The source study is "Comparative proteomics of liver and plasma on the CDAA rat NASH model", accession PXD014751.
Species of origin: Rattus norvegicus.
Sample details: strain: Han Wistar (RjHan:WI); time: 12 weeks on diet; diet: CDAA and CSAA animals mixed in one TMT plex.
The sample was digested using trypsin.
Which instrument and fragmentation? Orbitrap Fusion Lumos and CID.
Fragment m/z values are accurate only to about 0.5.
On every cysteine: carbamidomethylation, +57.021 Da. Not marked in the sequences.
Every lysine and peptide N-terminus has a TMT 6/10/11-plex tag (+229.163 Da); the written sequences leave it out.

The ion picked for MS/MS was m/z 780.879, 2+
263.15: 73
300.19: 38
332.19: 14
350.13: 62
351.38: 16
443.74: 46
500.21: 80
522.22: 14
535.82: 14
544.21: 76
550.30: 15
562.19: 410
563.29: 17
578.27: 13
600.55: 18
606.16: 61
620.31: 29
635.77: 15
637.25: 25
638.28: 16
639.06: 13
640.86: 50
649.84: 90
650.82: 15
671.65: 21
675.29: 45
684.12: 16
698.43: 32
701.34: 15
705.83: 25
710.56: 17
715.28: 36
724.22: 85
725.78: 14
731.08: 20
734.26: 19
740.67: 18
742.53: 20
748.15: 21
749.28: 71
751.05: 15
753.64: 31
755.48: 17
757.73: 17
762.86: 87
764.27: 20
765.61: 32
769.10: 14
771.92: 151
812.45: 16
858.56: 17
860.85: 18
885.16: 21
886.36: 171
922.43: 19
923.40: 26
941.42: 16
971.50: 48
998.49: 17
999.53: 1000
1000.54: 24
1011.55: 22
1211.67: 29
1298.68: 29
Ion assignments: 263.15 y2, 350.13 y3, 500.21 b6 2+, 544.21 y5-H2O, 562.19 y5, 563.29 y5 M+1, 620.31 b3, 649.84 b9 2+, 675.29 y6, 749.28 b4, 771.92 p-H2O 2+, 886.36 b5, 923.40 y8-H2O, 971.50 a6, 999.53 b6, 1000.54 b6 M+1, 1211.67 b8, 1298.68 b9
Best hit: FNEEHIPDSPF, 0.99
Chemical formula: C69[13C]4H102N15[15N]O22
Monoisotopic mass: 1559.7459 Da
Explained intensity: 68%
Bond coverage: 6 of 10
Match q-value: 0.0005
Precursor neutral mass: 1559.743 Da
Residues the ladder does not order: F1-E3, P7-D8, P10-F11